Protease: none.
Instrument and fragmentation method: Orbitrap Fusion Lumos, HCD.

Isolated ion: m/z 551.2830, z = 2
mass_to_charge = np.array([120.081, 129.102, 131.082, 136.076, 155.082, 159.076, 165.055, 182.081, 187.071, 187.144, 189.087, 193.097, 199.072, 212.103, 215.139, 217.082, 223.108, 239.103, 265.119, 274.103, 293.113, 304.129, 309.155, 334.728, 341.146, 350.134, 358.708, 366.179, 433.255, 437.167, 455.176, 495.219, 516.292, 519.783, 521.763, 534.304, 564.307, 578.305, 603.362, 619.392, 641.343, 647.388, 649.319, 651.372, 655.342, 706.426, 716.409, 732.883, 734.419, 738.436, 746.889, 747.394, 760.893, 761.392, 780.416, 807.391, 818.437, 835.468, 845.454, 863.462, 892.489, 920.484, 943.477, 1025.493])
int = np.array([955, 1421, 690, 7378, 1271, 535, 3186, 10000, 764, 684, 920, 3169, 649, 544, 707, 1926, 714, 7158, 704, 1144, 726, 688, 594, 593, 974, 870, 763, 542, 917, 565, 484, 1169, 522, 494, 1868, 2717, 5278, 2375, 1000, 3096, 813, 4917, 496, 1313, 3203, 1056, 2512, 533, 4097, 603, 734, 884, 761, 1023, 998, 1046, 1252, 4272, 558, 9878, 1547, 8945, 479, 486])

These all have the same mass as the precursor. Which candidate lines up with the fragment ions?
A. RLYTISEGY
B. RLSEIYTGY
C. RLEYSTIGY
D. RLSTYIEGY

Pick A, RLYTISEGY.

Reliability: 0.99
Ion assignments: 182.08 is y1, 239.10 is y2, 455.18 is y4, 433.26 is b3, 534.30 is b4, 647.39 is b5, 734.42 is b6, 863.46 is b7, 920.48 is b8, 350.13 is y3-H2O, 437.17 is y4-H2O, 516.29 is b4-H2O, 716.41 is b6-H2O, 358.71 is b6-H2O^2, 845.45 is b7-H2O, 619.39 is a5, 706.43 is a6, 835.47 is a7, 892.49 is a8, 159.08 is int(EG-CO), 187.07 is int(EG), 187.14 is int(TI-CO), 189.09 is int(SE-CO), 199.07 is int(SE-H2O), 215.14 is int(TI), 217.08 is int(SE), 265.12 is int(YT), 274.10 is int(SEG), 136.08 is imm. Y